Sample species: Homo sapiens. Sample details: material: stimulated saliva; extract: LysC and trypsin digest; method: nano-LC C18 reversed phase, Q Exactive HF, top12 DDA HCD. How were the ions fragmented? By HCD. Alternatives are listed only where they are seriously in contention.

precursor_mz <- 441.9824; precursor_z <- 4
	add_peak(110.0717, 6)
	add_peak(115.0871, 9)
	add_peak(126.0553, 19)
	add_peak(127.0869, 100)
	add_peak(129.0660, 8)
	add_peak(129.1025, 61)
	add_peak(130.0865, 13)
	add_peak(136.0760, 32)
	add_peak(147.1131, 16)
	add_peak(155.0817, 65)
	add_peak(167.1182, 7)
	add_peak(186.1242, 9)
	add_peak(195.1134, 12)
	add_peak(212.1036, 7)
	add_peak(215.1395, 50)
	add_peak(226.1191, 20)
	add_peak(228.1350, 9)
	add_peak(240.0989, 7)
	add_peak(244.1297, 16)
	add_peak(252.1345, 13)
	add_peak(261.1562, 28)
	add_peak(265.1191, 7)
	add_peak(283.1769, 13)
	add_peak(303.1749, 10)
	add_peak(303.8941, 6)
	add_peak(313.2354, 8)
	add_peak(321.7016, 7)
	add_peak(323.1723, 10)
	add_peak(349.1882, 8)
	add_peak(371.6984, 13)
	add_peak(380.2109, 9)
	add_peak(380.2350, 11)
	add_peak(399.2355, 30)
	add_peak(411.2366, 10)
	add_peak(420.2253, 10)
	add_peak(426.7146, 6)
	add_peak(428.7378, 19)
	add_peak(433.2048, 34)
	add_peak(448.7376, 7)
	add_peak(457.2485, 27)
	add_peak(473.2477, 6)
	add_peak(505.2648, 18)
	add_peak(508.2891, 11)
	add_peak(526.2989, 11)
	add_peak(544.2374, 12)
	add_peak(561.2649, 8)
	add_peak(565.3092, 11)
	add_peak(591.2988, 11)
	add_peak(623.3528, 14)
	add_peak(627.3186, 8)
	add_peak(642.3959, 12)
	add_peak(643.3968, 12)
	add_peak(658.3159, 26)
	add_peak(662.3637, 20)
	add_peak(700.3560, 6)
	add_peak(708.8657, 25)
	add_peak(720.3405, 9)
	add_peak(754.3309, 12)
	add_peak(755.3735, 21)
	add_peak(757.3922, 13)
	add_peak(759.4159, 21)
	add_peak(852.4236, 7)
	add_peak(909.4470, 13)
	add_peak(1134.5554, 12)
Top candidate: GPPPPGKPQGPPPQGDNK
Chance of being right: 99%
Mods: none; Share of listed intensity explained: 64%; Bond coverage: 12 of 17; Protein's organism: Homo sapiens; Residues whose order the peaks leave open: G1-P2, P5-K7, P8-Q9, G15-D16
Assignments:
m/z 127.0869: a2
m/z 155.0817: b2
m/z 129.1025: y1-18
m/z 433.2048: y4
m/z 261.1562: y2
m/z 457.2485: b10^2
m/z 658.3159: y6
m/z 708.8657: y14^2
m/z 755.3735: y7
m/z 226.1191: internal PQ
m/z 428.7378: b9^2
m/z 505.2648: y15^3
m/z 244.1297: y2-17
m/z 147.1131: y1
m/z 130.0865: y1-17
m/z 909.4470: y9
m/z 283.1769: internal PGK
m/z 252.1345: b3
m/z 757.3922: y15^2
m/z 544.2374: y5-17
m/z 1134.5554: y11
m/z 195.1134: internal PP
m/z 508.2891: internal PGKPQ
m/z 565.3092: internal PGKPQG
m/z 420.2253: b9-17^2
m/z 323.1723: internal PPQ
m/z 411.2366: internal GKPQ
m/z 186.1242: internal GK
m/z 349.1882: b4
m/z 561.2649: y5
m/z 448.7376: b10-17^2
m/z 852.4236: y8
m/z 167.1182: internal PP-28
m/z 700.3560: y14-17^2
m/z 426.7146: y8^2